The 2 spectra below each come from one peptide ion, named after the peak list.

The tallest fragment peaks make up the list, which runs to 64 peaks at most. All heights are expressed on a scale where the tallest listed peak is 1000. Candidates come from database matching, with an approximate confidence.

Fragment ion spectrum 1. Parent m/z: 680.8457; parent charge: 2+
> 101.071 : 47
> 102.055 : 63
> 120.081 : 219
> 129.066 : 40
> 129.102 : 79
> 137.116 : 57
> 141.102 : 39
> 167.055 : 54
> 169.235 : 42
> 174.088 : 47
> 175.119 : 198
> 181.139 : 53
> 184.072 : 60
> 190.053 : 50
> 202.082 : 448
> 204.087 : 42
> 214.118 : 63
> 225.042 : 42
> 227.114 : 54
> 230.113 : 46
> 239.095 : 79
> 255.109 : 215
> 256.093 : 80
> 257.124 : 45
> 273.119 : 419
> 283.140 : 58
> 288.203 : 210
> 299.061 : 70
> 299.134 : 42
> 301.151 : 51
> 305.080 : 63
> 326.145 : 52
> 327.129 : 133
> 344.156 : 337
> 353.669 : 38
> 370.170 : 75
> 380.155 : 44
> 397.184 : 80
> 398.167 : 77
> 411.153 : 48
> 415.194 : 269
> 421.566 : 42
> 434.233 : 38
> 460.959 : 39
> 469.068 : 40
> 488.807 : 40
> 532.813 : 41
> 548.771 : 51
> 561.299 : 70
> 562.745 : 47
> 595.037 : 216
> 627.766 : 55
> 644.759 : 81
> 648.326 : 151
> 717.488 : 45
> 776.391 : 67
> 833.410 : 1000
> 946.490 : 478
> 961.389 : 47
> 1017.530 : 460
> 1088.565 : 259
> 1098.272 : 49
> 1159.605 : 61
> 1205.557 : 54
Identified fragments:
  833.410 y8
  946.490 y9
  1017.530 y10
  202.082 b2
  273.119 b3
  344.156 b4
  415.194 b5
  1088.565 y11
  255.109 b3-H2O
  288.203 y2
  175.119 y1
  648.326 y6
  327.129 b4-NH3
  397.184 b5-H2O
  256.093 b3-NH3
  398.167 b5-NH3
  561.299 y5
  776.391 y7
  214.118 int(AAA)
  102.055 E immonium
  1159.605 y12
  184.072 b2-H2O
  326.145 b4-H2O
  301.151 int(SAAA)
  101.071 Q immonium
  174.088 a2
  230.113 int(SAA)
Candidate peptides:
- NSAAAIGQSSGELR: 99%

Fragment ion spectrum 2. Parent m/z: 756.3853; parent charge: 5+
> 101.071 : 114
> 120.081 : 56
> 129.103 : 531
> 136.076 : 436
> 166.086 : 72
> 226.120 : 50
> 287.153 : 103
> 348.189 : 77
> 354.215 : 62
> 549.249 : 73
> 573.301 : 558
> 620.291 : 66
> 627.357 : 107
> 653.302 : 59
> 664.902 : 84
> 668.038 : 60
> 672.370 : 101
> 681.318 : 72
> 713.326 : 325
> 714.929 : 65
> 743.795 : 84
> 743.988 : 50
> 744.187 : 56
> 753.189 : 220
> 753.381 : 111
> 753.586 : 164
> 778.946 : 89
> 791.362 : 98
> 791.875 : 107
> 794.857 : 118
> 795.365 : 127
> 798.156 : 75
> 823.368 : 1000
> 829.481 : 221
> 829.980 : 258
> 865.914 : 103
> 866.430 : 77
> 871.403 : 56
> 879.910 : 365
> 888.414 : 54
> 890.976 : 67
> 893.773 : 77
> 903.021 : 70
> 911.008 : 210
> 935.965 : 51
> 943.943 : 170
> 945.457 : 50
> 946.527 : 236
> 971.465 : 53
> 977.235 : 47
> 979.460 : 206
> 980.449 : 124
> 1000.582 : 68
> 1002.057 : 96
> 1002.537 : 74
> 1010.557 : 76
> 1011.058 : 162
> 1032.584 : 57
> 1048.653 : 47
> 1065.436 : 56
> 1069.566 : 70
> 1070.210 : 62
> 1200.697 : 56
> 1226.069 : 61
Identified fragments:
  823.368 b16++
  573.301 y5
  136.076 Y immonium
  879.910 b17++
  713.326 b14++
  829.980 y15++ iso1
  946.527 y17++
  829.481 y15++
  911.008 y16++
  979.460 b19++
  943.943 b18++
  1011.058 y18++ iso1
  795.365 b15++ iso1
  794.857 b15++
  101.071 Q immonium
  287.153 y5++
  672.370 y6
  1002.057 y18-NH3++
  778.946 y14++
  664.902 y12++
  893.773 b25+++
  348.189 y3
  1010.557 y18++
  549.249 b16+++
  166.086 y3-NH3++
  1000.582 y9
  620.291 b12++
  354.215 int(PQK)
  653.302 b19+++
  1200.697 y11
  871.403 b17-NH3++
  226.120 int(PQ)
Candidate peptides:
- GGYKM[Oxidation]SGSGRELGEYGLQAYTEVKTVTVKVPQKNS: 90%

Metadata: The biological source of the sample is Homo sapiens. The method of fragmentation was HCD.